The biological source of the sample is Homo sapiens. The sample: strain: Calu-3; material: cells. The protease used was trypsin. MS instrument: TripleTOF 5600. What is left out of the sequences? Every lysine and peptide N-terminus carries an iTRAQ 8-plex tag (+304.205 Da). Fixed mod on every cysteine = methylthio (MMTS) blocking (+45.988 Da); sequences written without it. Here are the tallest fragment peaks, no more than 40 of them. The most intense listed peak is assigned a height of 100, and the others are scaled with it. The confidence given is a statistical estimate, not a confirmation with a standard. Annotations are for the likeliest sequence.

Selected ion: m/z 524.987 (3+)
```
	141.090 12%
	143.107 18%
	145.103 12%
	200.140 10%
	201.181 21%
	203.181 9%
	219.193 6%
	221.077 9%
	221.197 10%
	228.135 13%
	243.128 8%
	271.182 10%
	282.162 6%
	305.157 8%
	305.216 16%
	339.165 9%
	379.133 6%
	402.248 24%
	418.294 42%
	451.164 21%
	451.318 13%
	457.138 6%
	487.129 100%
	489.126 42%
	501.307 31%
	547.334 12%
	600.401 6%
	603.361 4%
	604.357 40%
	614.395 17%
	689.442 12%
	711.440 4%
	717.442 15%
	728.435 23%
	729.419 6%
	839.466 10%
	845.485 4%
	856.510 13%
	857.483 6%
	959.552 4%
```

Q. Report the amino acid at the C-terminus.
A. Arginine (R).

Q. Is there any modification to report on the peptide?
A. No modification to report.

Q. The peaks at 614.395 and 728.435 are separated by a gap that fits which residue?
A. They sit 114.040 apart, and that matches asparagine (N) (residue mass 114.043).

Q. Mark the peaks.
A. 402.248: y3; 418.294: b1; 501.307: y4; 547.334: b2; 604.357: b3; 614.395: y5; 689.442: a4; 717.442: b4; 728.435: y6; 839.466: y7-NH3; 845.485: b5; 856.510: y7; 959.552: b6

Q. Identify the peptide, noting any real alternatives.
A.
- IEGLQNLVNLR, probability 0.99

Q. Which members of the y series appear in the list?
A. y3, y4, y5, y6 and y7.

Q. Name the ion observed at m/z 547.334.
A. Ion: b2. m/z: 547.334. Corresponds to the first 2 residues (IE), charge 1+.

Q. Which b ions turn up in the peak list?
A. b1, b2, b3, b4, b5 and b6.

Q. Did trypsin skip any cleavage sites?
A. No, none.